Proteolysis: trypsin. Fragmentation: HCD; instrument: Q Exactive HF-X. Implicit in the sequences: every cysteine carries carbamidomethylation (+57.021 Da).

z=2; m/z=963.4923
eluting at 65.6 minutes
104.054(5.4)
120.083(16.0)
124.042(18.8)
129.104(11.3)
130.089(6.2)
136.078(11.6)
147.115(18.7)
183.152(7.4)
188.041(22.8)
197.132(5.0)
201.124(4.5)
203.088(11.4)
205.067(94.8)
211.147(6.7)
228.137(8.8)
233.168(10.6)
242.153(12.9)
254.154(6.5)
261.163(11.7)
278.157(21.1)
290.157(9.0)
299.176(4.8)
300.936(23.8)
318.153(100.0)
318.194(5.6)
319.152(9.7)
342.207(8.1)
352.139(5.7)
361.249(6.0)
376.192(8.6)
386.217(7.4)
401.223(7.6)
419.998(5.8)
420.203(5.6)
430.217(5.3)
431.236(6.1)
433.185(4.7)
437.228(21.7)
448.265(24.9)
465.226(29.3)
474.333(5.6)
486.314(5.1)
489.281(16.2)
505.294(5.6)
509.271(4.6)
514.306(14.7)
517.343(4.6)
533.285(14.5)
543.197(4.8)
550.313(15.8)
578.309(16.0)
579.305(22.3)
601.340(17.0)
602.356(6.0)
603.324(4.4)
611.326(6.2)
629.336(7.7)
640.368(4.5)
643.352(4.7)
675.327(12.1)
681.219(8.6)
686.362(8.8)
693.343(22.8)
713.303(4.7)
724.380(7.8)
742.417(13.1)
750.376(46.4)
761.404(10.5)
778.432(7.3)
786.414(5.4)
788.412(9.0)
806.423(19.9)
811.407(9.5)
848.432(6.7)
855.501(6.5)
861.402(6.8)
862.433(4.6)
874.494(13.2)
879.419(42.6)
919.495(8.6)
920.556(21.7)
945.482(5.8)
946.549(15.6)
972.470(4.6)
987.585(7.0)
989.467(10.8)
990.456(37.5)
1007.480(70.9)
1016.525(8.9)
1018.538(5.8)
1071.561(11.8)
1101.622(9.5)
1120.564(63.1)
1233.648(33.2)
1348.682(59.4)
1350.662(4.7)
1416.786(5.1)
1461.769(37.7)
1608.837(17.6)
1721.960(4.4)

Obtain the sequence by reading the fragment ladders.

Precursor m/z 963.4923, charge 2+, neutral mass 1924.970 Da.

y series, C-terminal end first, starting from the mass of water plus a proton (19.018):
y1 147.115: +128.097 = K
y2 278.157: +131.042 = M
y4 448.265: +170.108 = a gap that may be A + V, or G + L/I (this step gives no order)
y5 579.305: +131.040 = M
y7 750.376: +171.071 = a gap that may be G + N (this step gives no order)
y8 879.419: +129.043 = E
y9 1007.480: +128.061 = Q
y10 1120.564: +113.084 = L/I
y11 1233.648: +113.084 = L/I
y12 1348.682: +115.034 = D
y13 1461.769: +113.087 = L/I
y14 1608.837: +147.068 = F
MH+ exceeds the last y ion by 317.14, corresponding to an unresolved gap

Series: b; read from: N-terminus; start: a proton (1.007):
b2 205.067: +204.060 = a gap that may be G + M(+15.99) (this step gives no order)
b3 318.153: +113.086 = L/I
b4 465.226: +147.073 = F
b5 578.309: +113.083 = L/I
b6 693.343: +115.034 = D
b7 806.423: +113.080 = L/I

Reading, N- to C-terminus: [204.060 Da]LFLDLLQE[171.071 Da]M[170.108 Da]MK (unresolved stretches are given as masses). Any L could be I.

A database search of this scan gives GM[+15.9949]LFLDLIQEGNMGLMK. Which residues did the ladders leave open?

204.060 Da is GM[+15.9949], whose residues add up to 204.057.
171.071 Da is GN, whose residues add up to 171.064.
170.108 Da is GL, whose residues add up to 170.106.
Calculated mass 1924.946 Da; observed 1924.970 Da.

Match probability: 99%
Fragment annotation:
y1: 147.12
y2: 278.16
y4: 448.27
y5: 579.31
y7: 750.38
y8: 879.42
y9: 1007.48
y10: 1120.56
y11: 1233.65
y12: 1348.68
y13: 1461.77
y14: 1608.84
b2: 205.07
b3: 318.15
b4: 465.23
b5: 578.31
b6: 693.34
b7: 806.42
y1-H2O: 129.10
y1-NH3: 130.09
y4-NH3: 431.24
y8-H2O: 861.40
y9-H2O: 989.47
y9-NH3: 990.46
b3-CH4SO: 254.15
b4-CH4SO: 401.22
b5-CH4SO: 514.31
b6-CH4SO: 629.34
b6-H2O: 675.33
b7-H2O: 788.41
a3: 290.16
a4: 437.23
a5: 550.31
a7: 778.43
internal LF-CO: 233.17
internal IQ: 242.15
internal LF: 261.16
internal LDL: 342.21
internal FLD: 376.19
internal LFLD: 489.28
immonium M: 104.05
immonium F: 120.08